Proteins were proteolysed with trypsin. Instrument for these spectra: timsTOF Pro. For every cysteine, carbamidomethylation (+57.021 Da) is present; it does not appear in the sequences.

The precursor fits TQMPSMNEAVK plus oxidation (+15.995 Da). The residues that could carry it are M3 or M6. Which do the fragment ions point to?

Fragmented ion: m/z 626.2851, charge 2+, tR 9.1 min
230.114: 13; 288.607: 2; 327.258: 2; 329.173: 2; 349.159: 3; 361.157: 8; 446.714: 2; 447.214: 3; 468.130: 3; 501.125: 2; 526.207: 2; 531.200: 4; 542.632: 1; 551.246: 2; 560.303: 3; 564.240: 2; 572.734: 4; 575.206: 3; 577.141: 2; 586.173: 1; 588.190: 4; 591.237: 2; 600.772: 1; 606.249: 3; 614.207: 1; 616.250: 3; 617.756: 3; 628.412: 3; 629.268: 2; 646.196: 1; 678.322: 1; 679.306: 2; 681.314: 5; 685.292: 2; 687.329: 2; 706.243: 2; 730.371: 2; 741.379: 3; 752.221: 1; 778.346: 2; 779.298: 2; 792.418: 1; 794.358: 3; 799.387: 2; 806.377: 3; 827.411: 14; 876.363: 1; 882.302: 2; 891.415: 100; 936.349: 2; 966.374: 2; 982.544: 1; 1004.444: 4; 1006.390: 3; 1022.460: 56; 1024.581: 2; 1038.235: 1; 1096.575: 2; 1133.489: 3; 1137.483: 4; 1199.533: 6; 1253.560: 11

site: M6 | peptide: TQMPSM(+15.99)NEAVK. Ion(s) b3 at 361.157, y7 at 794.358 and y8 at 891.415: match for M6, no match for M3.

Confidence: 99%
Peak assignments:
ion	m/z
b2	230.114
b3	361.157
y5	560.303
y7-CH4SO	730.371
y7	794.358
y8	891.415
y9-H2O	1004.444
b9	1006.390
y9	1022.460
y10-NH3	1133.489